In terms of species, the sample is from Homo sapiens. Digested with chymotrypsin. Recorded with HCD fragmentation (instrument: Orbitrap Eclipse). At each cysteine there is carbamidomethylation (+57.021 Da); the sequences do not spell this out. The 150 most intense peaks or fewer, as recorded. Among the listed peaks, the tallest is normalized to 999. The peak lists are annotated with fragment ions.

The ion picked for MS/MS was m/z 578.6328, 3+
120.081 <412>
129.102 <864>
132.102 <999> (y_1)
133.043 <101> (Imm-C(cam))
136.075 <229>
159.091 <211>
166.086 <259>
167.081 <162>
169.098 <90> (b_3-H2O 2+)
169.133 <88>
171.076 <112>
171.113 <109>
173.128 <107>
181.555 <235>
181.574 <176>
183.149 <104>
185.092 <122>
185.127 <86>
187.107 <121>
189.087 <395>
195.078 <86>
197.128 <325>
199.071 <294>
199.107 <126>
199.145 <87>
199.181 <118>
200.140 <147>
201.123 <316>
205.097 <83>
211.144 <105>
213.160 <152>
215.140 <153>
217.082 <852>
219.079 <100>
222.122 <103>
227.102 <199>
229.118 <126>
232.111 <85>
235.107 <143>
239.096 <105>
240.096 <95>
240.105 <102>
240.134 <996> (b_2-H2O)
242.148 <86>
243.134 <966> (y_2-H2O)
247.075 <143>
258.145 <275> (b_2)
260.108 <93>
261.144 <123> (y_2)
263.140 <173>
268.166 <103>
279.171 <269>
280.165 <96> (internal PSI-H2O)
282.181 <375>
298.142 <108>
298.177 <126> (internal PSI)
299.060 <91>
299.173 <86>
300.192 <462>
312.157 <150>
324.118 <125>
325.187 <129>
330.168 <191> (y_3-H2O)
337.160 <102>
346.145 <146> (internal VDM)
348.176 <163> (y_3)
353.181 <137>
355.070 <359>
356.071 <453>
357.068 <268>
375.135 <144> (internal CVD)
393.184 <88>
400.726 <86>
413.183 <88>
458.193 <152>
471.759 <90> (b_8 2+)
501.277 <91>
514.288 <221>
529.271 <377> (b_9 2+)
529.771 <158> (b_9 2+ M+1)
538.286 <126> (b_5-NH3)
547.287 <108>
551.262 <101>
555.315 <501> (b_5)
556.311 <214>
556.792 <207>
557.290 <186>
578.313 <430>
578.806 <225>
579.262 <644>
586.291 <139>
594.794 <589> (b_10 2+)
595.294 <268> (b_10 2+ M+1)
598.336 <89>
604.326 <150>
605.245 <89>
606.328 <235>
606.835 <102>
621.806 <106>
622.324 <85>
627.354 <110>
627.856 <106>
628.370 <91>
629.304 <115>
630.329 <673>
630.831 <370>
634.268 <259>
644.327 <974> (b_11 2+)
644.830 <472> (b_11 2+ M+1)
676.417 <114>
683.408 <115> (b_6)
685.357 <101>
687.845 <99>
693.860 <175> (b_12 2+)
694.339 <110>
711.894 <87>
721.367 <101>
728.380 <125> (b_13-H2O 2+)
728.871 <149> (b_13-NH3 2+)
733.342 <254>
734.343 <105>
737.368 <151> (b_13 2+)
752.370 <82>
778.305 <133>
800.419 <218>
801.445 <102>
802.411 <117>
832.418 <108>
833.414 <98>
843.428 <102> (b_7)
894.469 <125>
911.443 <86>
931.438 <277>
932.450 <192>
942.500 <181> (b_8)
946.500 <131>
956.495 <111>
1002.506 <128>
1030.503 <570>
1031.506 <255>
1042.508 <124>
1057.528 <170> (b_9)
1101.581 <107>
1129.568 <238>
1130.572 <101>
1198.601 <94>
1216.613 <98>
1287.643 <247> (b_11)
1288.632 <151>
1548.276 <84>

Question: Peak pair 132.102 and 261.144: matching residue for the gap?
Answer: Spacing 129.042 -> glutamate (E), residue mass 129.043.

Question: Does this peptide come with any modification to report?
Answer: No modifications to list.

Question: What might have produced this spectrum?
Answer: {"KEPSIKCVDMVVSEL": "99%"}

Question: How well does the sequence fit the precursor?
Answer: Calculation gives m/z 578.6319, hence an error of +1.5 ppm.